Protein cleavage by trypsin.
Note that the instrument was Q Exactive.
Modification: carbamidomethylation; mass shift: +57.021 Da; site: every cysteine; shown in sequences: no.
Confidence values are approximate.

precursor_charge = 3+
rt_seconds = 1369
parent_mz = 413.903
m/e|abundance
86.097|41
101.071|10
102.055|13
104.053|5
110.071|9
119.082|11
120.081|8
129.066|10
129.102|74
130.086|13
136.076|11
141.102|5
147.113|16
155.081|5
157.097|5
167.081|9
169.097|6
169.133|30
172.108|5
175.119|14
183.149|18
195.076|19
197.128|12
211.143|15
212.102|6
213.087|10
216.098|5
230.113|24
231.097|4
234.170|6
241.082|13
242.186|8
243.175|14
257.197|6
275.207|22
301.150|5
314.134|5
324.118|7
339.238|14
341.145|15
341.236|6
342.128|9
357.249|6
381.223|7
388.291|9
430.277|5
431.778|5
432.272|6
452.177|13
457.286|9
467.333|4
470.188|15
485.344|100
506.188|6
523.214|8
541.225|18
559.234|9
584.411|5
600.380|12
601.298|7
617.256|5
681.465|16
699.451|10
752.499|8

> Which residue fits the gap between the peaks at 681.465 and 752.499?
Gap of 71.034 observed, consistent with residue mass 71.037 for alanine (A).

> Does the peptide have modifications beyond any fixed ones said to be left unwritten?
Negative.

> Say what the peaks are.
immonium L/I	86.097
immonium Q	101.071
a1	102.055
y1-H2O	129.102
y1-NH3	130.086
internal AP-CO	141.102
y1	147.113
internal AP	169.097
internal PV-CO	169.133
internal PL-CO	183.149
internal PV	197.128
internal PL	211.143
internal TQ-H2O	212.102
internal TQ	230.113
a2	231.097
b2-H2O	241.082
internal LK	242.186
y4++	243.175
y2-H2O	257.197
y2	275.207
internal TQA	301.150
internal PLK	339.238
y6++	341.236
b3-H2O	342.128
y3	388.291
y8-NH3++	432.272
y4-H2O	467.333
b4-H2O	470.188
y4	485.344
b5-H2O	541.225
b5	559.234
y5	584.411
y6	681.465
y7	752.499

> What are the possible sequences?
EETQAPVPLKK (secure)